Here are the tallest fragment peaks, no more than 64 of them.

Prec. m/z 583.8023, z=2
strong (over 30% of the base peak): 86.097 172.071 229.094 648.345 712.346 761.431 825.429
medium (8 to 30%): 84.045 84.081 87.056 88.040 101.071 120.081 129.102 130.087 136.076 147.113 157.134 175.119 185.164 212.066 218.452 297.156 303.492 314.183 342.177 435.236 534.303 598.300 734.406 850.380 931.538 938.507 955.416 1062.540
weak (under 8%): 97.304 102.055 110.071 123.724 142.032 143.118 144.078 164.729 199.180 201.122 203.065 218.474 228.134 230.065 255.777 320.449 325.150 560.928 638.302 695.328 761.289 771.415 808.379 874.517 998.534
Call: NGGILNYM(ox)IR
Probability: 0.99
Modified residues: oxidation on M8
Molecular formula: C50H83N15O15S
Precursor error: -1.1 ppm
Share of listed intensity explained: 67%
Neutral mass: 1165.590 Da
Stretches of unproven order: N1-G2, M8-I9
Fragment assignments:
86.097 imm. L/I
229.094 b3+
761.431 y6-CH4SO+
825.429 y6+
172.071 b2+
712.346 y5+
648.345 y5-CH4SO+
598.300 y4+
136.076 imm. Y
342.177 b4+
175.119 y1+
534.303 y4-CH4SO+
931.538 y8-CH4SO+
212.066 b3-NH3+
87.056 a1+
435.236 y3+
314.183 a4+
938.507 y7+
695.328 y5-NH3+
144.078 a2+
874.517 y7-CH4SO+
325.150 b4-NH3+
228.134 int(LN)

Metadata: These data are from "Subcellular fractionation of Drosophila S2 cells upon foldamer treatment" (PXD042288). Biological source: Drosophila melanogaster. Conditions of this sample: material: cultured cells; medium: Schneider's Drosophila medium; time: 48 h. Digestion was done with trypsin. Spectra were acquired by HCD fragmentation; the instrument was Q Exactive HF.